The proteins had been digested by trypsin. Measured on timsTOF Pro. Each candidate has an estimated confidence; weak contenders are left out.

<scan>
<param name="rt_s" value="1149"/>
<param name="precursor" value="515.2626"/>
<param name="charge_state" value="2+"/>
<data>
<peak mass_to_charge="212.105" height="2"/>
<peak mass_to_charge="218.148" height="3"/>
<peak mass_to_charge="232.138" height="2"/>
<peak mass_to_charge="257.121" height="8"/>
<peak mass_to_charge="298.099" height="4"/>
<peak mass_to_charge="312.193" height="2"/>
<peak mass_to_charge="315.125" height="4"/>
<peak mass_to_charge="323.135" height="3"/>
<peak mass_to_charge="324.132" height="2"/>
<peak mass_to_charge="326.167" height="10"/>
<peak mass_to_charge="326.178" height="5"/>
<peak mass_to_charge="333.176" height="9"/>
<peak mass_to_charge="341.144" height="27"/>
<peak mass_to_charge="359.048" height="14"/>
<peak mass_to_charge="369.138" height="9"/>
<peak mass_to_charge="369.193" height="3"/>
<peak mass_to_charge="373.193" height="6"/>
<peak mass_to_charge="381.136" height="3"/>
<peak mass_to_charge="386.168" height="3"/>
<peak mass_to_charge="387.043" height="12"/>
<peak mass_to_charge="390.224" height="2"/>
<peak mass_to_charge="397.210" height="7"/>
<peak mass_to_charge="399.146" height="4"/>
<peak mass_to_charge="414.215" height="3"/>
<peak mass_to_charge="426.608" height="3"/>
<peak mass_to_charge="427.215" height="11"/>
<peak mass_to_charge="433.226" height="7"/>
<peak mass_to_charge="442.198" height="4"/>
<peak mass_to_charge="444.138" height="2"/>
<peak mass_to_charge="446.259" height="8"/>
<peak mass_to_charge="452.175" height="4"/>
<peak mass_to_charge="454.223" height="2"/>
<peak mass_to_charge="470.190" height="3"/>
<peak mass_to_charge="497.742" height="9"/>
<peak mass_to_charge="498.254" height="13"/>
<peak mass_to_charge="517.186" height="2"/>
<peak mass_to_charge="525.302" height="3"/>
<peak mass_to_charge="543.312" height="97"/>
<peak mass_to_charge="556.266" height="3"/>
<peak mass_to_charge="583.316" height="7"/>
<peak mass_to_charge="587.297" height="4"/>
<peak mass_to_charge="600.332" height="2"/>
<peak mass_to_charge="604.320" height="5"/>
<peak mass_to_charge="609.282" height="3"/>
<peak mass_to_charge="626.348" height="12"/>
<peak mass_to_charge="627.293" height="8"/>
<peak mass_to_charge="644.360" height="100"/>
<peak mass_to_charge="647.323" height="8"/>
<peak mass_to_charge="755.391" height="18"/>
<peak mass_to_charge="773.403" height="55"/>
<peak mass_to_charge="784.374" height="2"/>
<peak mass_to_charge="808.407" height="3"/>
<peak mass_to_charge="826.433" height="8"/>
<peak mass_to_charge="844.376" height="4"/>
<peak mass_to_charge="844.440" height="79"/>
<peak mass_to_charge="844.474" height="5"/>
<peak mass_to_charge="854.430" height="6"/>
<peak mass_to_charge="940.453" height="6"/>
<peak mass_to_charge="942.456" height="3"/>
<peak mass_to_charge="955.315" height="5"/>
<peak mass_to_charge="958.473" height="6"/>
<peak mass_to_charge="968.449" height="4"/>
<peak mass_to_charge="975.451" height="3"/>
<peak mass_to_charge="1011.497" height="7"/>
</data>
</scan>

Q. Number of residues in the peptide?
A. Length: 10 residues.

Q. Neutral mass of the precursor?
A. In daltons, 1028.511, from (m/z − 1.00728) × 2.

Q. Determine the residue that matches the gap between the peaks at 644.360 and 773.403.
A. The observed gap, 129.043, agrees with the residue mass of glutamate (E), 129.043.

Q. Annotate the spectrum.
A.
| m/z | ion |
|---|---|
| 218.148 | y2 |
| 333.176 | y3 |
| 446.259 | y4 |
| 543.312 | y5 |
| 644.360 | y6 |
| 773.403 | y7 |
| 844.440 | y8 |
| 958.473 | y9 |
| 257.121 | b3 |
| 386.168 | b4 |
| 525.302 | y5-18 |
| 626.348 | y6-18 |
| 755.391 | y7-18 |
| 826.433 | y8-18 |
| 414.215 | y8-17(2+) |
| 369.138 | b4-17 |
| 470.190 | b5-17 |
| 312.193 | internal-TPL |
| 397.210 | internal-PLDA |
| 427.215 | internal-TPLD |

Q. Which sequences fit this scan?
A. ANAETPLDAK
Assignment confidence: 99%